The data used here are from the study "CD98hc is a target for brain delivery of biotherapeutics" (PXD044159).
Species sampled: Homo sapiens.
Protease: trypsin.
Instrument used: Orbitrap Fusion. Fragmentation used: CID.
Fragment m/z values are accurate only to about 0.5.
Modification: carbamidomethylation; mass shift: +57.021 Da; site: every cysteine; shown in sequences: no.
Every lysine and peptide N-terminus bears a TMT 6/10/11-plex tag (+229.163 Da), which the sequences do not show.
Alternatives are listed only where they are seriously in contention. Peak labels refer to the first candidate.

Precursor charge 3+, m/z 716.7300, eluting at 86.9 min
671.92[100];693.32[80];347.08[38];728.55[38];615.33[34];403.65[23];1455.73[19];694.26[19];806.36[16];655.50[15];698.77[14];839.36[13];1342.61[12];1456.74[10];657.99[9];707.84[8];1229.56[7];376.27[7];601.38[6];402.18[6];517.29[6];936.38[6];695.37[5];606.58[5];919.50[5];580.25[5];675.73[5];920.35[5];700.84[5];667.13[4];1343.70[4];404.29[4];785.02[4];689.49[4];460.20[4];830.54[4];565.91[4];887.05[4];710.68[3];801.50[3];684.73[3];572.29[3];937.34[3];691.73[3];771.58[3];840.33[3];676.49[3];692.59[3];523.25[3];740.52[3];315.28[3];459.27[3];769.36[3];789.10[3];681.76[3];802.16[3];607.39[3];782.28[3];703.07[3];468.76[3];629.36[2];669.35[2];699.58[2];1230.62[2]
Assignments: y1 at 376.27, y2 at 523.25, y3 at 580.25, y4 at 693.32, y4++ at 347.08, y5 at 806.36, y5++ at 403.65, y6 at 919.50, y10++ at 655.50, y12++ at 740.52, y13++ at 789.10, b2 at 402.18, b4 at 572.29, b5 at 669.35, b6 at 782.28, b7 at 839.36, b8 at 936.38, b8++ at 468.76, b9++ at 517.29, b10++ at 565.91, b11 at 1229.56, b11++ at 615.33, b12 at 1342.61, b12++ at 671.92, b13 at 1455.73, b13++ at 728.55, b14++ at 785.02, b16++ at 887.05, y4 isotope at 694.26, b7 isotope at 840.33, b8 isotope at 937.34, b11 isotope at 1230.62, b12 isotope at 1343.70, b13 isotope at 1456.74
Rank 1: GDP[Oxidation]GPP[Oxidation]GPPPVILP[Oxidation]GM[Oxidation]K (0.70)
Neutral mass: 2147.168 Da